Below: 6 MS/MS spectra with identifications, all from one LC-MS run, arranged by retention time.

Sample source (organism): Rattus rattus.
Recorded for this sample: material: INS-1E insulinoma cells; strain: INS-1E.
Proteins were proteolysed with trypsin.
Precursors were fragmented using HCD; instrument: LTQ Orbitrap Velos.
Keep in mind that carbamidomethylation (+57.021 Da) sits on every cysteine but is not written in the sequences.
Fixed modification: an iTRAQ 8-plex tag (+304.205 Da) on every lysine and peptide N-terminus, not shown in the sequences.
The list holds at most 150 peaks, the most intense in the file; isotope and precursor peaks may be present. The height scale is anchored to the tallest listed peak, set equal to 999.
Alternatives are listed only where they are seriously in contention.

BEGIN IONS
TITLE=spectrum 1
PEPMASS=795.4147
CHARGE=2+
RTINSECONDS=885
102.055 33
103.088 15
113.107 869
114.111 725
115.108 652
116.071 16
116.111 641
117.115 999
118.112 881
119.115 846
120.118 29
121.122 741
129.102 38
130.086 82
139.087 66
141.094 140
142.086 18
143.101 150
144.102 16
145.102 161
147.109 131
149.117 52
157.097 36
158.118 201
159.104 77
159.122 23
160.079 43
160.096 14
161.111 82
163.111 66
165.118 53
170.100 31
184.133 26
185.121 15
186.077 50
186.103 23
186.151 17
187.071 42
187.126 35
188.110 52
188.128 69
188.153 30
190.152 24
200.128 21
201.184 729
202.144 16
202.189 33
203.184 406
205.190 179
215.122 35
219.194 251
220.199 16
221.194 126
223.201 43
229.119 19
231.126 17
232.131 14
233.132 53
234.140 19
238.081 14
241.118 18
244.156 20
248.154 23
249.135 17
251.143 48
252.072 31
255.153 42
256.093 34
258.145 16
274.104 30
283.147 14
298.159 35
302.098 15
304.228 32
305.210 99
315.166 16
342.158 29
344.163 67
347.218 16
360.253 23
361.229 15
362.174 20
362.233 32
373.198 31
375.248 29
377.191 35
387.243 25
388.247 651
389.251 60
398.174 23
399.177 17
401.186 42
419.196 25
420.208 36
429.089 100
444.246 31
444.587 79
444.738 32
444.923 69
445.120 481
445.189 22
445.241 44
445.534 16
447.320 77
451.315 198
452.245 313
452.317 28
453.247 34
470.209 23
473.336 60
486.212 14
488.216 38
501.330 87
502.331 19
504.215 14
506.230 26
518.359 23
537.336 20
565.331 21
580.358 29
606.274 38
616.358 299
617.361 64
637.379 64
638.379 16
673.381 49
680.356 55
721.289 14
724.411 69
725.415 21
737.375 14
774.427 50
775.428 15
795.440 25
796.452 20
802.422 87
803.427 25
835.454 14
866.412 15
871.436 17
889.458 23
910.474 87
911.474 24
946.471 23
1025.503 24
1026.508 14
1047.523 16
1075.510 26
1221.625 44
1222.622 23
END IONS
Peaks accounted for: 451.315 y1 +K, 580.358 y2 +E, 637.379 y3 +G, 724.411 y4 +S, 910.474 y6 +GE, 1025.503 y7 +D, 452.245 b1 +M[Oxidation], 565.331 b2 +I, 680.356 b3 +D, 737.375 b4 +G, 866.412 b5 +E, 501.330 b2-CH4SO, 616.358 b3-CH4SO, 673.381 b4-CH4SO, 802.422 b5-CH4SO, 889.458 b6-CH4SO, 946.471 b7-CH4SO, 1075.510 b8-CH4SO, 537.336 a2, 102.055 immonium E, 305.210 cleaved tag, 113.107 reporter ion, 114.111 reporter ion, 115.108 reporter ion, 116.111 reporter ion, 117.115 reporter ion, 118.112 reporter ion, 119.115 reporter ion, 120.118 reporter ion, 121.122 reporter ion, 452.317 y1 isotope, 453.247 b1 isotope, 502.331 b2-CH4SO isotope, 617.361 b3-CH4SO isotope, 638.379 y3 isotope, 725.415 y4 isotope, 803.427 b5-CH4SO isotope, 911.474 y6 isotope, 1026.508 y7 isotope
Proposed peptide: M[Oxidation]IDGESGEK
Match probability: 0.90

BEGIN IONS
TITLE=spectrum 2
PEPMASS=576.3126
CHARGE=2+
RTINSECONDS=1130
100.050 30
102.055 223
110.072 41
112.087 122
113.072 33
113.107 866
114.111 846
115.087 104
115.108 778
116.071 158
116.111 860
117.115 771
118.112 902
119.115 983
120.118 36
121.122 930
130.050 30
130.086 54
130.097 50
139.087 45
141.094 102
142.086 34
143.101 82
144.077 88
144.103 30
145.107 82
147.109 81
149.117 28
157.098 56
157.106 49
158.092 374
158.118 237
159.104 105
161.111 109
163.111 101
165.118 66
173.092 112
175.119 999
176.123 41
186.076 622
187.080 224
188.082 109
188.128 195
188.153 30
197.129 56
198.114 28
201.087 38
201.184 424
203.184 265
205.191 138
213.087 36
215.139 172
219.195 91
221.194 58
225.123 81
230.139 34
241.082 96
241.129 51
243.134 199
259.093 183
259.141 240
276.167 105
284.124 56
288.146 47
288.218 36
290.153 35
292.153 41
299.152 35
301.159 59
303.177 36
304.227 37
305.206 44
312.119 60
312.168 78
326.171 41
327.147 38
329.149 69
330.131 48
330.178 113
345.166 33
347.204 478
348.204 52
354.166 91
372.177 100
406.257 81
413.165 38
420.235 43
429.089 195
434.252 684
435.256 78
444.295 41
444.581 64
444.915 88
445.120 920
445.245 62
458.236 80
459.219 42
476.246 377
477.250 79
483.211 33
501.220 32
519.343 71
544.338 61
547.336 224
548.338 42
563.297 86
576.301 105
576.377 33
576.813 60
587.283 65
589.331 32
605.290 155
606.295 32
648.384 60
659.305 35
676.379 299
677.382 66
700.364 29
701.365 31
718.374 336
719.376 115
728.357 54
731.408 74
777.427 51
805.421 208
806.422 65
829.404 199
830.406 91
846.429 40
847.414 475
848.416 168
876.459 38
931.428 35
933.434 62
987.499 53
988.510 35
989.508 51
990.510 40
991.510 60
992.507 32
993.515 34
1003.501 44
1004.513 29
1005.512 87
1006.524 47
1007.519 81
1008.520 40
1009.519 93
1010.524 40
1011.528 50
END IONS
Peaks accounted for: 175.119 y1 +R, 276.167 y2 +T, 347.204 y3 +A, 476.246 y4 +E, 605.290 y5 +E, 718.374 y6 +L, 434.252 b1 +E, 547.336 b2 +L, 676.379 b3 +E, 805.421 b4 +E, 876.459 b5 +A, 157.106 y1-H2O, 158.092 y1-NH3, 259.141 y2-NH3, 330.178 y3-NH3, 458.236 y4-H2O, 459.219 y4-NH3, 587.283 y5-H2O, 700.364 y6-H2O, 406.257 a1, 519.343 a2, 648.384 a3, 777.427 a4, 312.119 internal-EEA-H2O, 330.131 internal-EEA, 354.166 internal-LEE-H2O, 372.177 internal-LEE, 102.055 immonium E, 112.087 immonium R-NH3, 113.107 reporter ion, 114.111 reporter ion, 115.108 reporter ion, 116.111 reporter ion, 117.115 reporter ion, 118.112 reporter ion, 119.115 reporter ion, 120.118 reporter ion, 121.122 reporter ion, 176.123 y1 isotope, 348.204 y3 isotope, 435.256 b1 isotope, 477.250 y4 isotope, 548.338 b2 isotope, 606.295 y5 isotope, 677.382 b3 isotope, 719.376 y6 isotope, 806.422 b4 isotope
Proposed peptide: ELEEATR
Match probability: 0.99

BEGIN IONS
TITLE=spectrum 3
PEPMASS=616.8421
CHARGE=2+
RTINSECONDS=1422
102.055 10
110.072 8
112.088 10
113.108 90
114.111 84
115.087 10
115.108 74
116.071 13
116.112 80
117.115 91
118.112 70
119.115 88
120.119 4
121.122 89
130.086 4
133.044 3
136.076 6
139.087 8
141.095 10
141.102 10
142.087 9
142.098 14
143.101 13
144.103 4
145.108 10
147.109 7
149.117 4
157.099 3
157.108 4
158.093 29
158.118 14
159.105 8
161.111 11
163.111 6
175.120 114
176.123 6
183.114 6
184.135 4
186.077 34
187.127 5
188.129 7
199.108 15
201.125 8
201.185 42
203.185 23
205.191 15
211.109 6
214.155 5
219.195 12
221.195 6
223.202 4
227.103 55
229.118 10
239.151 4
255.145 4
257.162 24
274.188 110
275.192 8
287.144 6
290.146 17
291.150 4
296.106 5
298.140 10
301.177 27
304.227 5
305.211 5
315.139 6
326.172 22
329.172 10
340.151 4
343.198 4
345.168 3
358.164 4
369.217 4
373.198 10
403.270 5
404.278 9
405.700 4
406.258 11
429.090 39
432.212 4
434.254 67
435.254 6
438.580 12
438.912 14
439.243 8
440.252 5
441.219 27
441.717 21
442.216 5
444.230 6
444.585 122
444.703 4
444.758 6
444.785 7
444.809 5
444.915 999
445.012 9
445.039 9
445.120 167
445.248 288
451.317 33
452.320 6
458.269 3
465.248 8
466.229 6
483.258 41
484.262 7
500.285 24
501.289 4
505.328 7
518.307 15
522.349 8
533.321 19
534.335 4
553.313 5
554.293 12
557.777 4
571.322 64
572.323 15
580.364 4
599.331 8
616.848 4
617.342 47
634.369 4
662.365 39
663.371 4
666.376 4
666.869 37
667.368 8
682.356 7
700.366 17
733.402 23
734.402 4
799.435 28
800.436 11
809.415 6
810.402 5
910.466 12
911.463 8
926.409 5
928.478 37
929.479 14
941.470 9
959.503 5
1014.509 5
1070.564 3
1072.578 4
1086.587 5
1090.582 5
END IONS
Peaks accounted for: 175.120 y1 +R, 274.188 y2 +V, 500.285 y4 +PE, 571.322 y5 +A, 700.366 y6 +E, 799.435 y7 +V, 434.254 b1 +E, 533.321 b2 +V, 662.365 b3 +E, 733.402 b4 +A, 959.503 b6 +PE, 157.108 y1-H2O, 158.093 y1-NH3, 257.162 y2-NH3, 483.258 y4-NH3, 553.313 y5-H2O, 554.293 y5-NH3, 682.356 y6-H2O, 406.258 a1, 505.328 a2, 634.369 a3, 616.848 precursor++, 298.140 internal-EAP, 326.172 internal-PEV, 102.055 immonium E, 112.088 immonium R-NH3, 305.211 cleaved tag, 113.108 reporter ion, 114.111 reporter ion, 115.108 reporter ion, 116.112 reporter ion, 117.115 reporter ion, 118.112 reporter ion, 119.115 reporter ion, 120.119 reporter ion, 121.122 reporter ion, 176.123 y1 isotope, 275.192 y2 isotope, 435.254 b1 isotope, 484.262 y4-NH3 isotope, 501.289 y4 isotope, 572.323 y5 isotope, 663.371 b3 isotope, 734.402 b4 isotope, 800.436 y7 isotope
Proposed peptide: EVEAPEVR
Match probability: 0.99

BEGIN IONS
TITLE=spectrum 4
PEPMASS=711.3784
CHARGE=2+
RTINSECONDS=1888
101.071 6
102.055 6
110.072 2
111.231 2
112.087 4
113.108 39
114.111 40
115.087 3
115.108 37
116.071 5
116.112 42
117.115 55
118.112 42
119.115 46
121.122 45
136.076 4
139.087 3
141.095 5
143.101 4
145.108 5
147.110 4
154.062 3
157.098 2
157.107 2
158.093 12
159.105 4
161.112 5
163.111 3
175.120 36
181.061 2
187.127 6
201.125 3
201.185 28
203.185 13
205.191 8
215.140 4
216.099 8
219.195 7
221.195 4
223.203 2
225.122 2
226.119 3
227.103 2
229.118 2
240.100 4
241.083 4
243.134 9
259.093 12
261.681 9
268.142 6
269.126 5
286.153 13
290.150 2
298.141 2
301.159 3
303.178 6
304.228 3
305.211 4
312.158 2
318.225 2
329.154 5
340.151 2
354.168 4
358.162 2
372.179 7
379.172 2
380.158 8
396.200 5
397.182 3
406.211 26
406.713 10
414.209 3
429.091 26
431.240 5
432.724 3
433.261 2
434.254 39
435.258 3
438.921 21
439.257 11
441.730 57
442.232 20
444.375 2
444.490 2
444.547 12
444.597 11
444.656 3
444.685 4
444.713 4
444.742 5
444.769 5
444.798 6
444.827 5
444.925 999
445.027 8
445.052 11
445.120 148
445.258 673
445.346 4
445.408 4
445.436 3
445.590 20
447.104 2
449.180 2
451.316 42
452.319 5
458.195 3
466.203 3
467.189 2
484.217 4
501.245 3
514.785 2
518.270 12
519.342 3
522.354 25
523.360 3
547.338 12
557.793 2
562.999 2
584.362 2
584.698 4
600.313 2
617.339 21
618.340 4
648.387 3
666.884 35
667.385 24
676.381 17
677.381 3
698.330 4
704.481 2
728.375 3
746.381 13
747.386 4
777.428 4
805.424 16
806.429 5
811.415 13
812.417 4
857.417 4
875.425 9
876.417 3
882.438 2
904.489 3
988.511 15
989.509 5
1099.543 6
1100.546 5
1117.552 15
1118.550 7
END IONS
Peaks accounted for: 175.120 y1 +R, 303.178 y2 +Q, 431.240 y3 +Q, 518.270 y4 +S, 617.339 y5 +V, 746.381 y6 +E, 875.425 y7 +E, 988.511 y8 +L, 434.254 b1 +E, 547.338 b2 +L, 676.381 b3 +E, 805.424 b4 +E, 904.489 b5 +V, 157.107 y1-H2O, 158.093 y1-NH3, 286.153 y2-NH3, 414.209 y3-NH3, 501.245 y4-NH3, 600.313 y5-NH3, 728.375 y6-H2O, 857.417 y7-H2O, 519.342 a2, 648.387 a3, 777.428 a4, 101.071 immonium Q, 102.055 immonium E, 112.087 immonium R-NH3, 305.211 cleaved tag, 113.108 reporter ion, 114.111 reporter ion, 115.108 reporter ion, 116.112 reporter ion, 117.115 reporter ion, 118.112 reporter ion, 119.115 reporter ion, 121.122 reporter ion, 435.258 b1 isotope, 618.340 y5 isotope, 677.381 b3 isotope, 747.386 y6 isotope, 806.429 b4 isotope, 876.417 y7 isotope, 989.509 y8 isotope
Proposed peptide: ELEEVSQQR
Match probability: 0.90

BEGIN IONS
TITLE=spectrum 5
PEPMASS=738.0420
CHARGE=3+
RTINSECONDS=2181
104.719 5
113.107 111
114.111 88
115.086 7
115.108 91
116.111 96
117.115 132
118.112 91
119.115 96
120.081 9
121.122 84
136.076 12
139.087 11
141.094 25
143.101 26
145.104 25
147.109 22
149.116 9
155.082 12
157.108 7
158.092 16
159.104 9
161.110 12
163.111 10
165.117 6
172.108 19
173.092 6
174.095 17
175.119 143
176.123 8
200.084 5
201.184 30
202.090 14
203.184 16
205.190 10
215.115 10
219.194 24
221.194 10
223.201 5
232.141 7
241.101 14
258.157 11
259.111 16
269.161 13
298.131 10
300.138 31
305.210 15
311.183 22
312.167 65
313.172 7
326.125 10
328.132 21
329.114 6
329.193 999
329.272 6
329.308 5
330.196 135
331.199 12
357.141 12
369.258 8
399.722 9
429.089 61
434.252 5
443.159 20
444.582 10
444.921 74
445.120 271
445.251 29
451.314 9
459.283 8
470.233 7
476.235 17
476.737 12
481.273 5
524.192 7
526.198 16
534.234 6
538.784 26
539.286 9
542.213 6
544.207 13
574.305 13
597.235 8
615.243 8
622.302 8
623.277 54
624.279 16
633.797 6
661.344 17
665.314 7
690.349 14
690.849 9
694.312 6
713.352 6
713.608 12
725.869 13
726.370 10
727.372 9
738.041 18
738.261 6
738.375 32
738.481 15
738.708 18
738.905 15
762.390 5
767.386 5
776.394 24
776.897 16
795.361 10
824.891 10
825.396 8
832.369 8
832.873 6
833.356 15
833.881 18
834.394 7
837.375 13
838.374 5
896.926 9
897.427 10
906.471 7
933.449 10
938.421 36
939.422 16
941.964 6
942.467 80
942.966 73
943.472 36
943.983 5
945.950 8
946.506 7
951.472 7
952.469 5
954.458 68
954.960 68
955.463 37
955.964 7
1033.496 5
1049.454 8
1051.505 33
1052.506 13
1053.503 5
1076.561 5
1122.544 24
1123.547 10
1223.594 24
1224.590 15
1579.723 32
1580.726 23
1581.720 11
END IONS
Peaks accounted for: 175.119 y1 +R, 232.141 y2 +G, 329.193 y3 +P, 694.312 y6 +YSD, 795.361 y7 +T, 951.472 y8 +R, 476.235 y8++, 690.349 y12++, 725.869 y13++ +A, 776.394 y14++ +T, 459.283 b2 +PG, 661.344 b4 +SD, 762.390 b5 +T, 946.506 b7 +AL, 942.467 b15++, 157.108 y1-H2O, 158.092 y1-NH3, 215.115 y2-NH3, 311.183 y3-H2O, 312.167 y3-NH3, 933.449 y8-H2O, 767.386 y14-H2O++, 896.926 y17-H2O++, 738.041 precursor+++, 155.082 internal-PG, 173.092 internal-TA, 258.157 internal-RT, 357.141 internal-SDPG, 136.076 immonium Y, 305.210 cleaved tag, 113.107 reporter ion, 114.111 reporter ion, 115.108 reporter ion, 116.111 reporter ion, 117.115 reporter ion, 118.112 reporter ion, 119.115 reporter ion, 121.122 reporter ion, 176.123 y1 isotope, 313.172 y3-NH3 isotope, 330.196 y3 isotope, 331.199 y3 2nd isotope, 476.737 y8++ isotope, 690.849 y12++ isotope, 726.370 y13++ isotope, 738.375 precursor+++ isotope, 738.708 precursor+++ 2nd isotope, 776.897 y14++ isotope, 897.427 y17-H2O++ isotope, 942.966 b15++ isotope, 943.472 b15++ 2nd isotope, 943.983 b15++ 3rd isotope, 952.469 y8 isotope
Proposed peptide: PGSDTALTVDRTYSDPGR
Match probability: 0.90

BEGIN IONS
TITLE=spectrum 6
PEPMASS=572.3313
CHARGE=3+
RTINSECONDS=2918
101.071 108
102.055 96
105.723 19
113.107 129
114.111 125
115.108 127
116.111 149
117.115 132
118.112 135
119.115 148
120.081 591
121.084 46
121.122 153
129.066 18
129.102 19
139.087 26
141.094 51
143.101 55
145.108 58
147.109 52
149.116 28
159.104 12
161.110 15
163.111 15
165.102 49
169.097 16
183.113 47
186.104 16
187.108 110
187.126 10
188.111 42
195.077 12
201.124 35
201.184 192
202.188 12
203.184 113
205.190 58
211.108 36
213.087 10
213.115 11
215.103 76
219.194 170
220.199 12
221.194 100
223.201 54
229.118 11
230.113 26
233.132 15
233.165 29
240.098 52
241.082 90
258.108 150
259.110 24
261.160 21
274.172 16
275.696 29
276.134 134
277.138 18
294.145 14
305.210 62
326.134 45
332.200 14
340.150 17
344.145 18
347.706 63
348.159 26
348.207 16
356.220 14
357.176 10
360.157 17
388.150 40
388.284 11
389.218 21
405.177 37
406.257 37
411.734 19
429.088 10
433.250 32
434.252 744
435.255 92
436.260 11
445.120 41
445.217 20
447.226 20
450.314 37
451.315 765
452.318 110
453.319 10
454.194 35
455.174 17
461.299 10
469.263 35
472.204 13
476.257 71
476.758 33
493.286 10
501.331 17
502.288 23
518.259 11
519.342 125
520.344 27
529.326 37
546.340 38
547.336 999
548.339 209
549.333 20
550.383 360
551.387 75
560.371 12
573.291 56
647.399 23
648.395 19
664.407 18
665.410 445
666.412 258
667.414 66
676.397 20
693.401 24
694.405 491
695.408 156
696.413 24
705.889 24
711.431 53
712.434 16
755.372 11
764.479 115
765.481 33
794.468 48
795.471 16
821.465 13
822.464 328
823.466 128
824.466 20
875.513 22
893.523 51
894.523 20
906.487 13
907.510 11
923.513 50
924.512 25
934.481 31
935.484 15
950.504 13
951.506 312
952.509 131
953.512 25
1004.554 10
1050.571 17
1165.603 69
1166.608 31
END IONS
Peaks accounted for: 451.315 y1 +K, 550.383 y2 +V, 275.696 y2++, 665.410 y3 +D, 764.479 y4 +V, 893.523 y5 +E, 434.252 b1 +E, 547.336 b2 +L, 694.405 b3 +F, 822.464 b4 +Q, 951.506 b5 +E, 1050.571 b6 +V, 1165.603 b7 +D, 647.399 y3-H2O, 875.513 y5-H2O, 1004.554 y6-NH3, 502.288 y6-H2O++, 529.326 b2-H2O, 676.397 b3-H2O, 934.481 b5-NH3, 406.257 a1, 519.342 a2, 794.468 a4, 923.513 a5, 187.108 internal-VD-CO, 201.124 internal-EV-CO, 211.108 internal-EV-H2O, 215.103 internal-VD, 229.118 internal-EV, 230.113 internal-QE-CO, 233.165 internal-LF-CO, 240.098 internal-QE-H2O, 258.108 internal-QE, 261.160 internal-LF, 276.134 internal-FQ, 326.134 internal-EVD-H2O, 344.145 internal-EVD, 357.176 internal-QEV, 389.218 internal-LFQ, 405.177 internal-FQE, 472.204 internal-QEVD, 518.259 internal-LFQE, 101.071 immonium Q, 102.055 immonium E, 305.210 cleaved tag, 113.107 reporter ion, 114.111 reporter ion, 115.108 reporter ion, 116.111 reporter ion, 117.115 reporter ion, 118.112 reporter ion, 119.115 reporter ion, 121.122 reporter ion, 259.110 internal-QE isotope, 277.138 internal-FQ isotope, 435.255 b1 isotope, 436.260 b1 2nd isotope, 452.318 y1 isotope, 453.319 y1 2nd isotope, 520.344 a2 isotope, 548.339 b2 isotope, 549.333 b2 2nd isotope, 551.387 y2 isotope, 648.395 y3-H2O isotope, 666.412 y3 isotope, 667.414 y3 2nd isotope, 695.408 b3 isotope, 696.413 b3 2nd isotope, 765.481 y4 isotope, 795.471 a4 isotope, 823.466 b4 isotope, 824.466 b4 2nd isotope, 894.523 y5 isotope, 924.512 a5 isotope, 935.484 b5-NH3 isotope, 952.509 b5 isotope, 953.512 b5 2nd isotope, 1166.608 b7 isotope
Proposed peptide: ELFQEVDVK
Match probability: 0.99